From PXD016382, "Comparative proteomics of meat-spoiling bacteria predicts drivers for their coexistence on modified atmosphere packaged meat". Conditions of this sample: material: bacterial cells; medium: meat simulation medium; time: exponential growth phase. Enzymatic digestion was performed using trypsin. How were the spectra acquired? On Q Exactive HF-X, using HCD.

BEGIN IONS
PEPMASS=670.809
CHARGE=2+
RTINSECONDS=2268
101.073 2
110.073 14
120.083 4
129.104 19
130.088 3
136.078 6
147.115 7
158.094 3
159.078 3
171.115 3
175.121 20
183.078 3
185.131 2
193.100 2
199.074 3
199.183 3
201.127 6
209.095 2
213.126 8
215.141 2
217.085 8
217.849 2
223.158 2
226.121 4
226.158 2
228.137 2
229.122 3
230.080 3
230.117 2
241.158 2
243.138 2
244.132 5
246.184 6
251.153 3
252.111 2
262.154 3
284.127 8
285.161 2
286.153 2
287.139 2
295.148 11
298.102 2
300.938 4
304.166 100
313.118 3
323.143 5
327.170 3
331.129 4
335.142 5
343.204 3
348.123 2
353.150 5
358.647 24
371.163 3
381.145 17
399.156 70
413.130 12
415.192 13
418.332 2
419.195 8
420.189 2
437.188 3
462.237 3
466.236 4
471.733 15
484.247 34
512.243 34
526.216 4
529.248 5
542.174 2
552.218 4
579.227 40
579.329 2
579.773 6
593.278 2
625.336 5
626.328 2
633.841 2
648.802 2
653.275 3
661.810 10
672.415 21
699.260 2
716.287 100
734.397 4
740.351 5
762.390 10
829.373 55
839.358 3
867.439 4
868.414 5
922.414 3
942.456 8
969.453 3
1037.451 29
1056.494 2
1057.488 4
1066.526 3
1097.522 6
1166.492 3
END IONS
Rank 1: (pyro)-QATDIIHC(cam)DER, probability 99%
Chemical formula: C54H85N17O21S
Cleavages seen: 9 of 10
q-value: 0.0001
Order not shown by the fragments: Q1-A2
Peak labels:
- imm. Q, 101.073
- imm. H, 110.073
- y1-NH3, 158.094
- y1, 175.121
- b2, 183.078
- int TD-H2O, 199.074
- int DI-CO, 201.127
- int TD, 217.085
- int IH-CO, 223.158
- int DI, 229.122
- int IH, 251.153
- b3, 284.127
- y2-H2O, 286.153
- y2-NH3, 287.139
- int HC(cam), 298.102
- y2, 304.166
- y5²⁺, 358.647
- a4, 371.163
- b4-H2O, 381.145
- b4, 399.156
- int HC(cam)D, 413.130
- y6²⁺, 415.192
- y3, 419.195
- y7²⁺, 471.733
- a5, 484.247
- b5, 512.243
- int IHC(cam)D, 526.216
- y8²⁺, 529.248
- int HC(cam)DE, 542.174
- y4, 579.227
- y9²⁺, 579.773
- y5-NH3, 699.260
- y5, 716.287
- a7, 734.397
- b7, 762.390
- y6, 829.373
- b8, 922.414
- y7, 942.456
- b9, 1037.451
- y8, 1057.488
- b10, 1166.492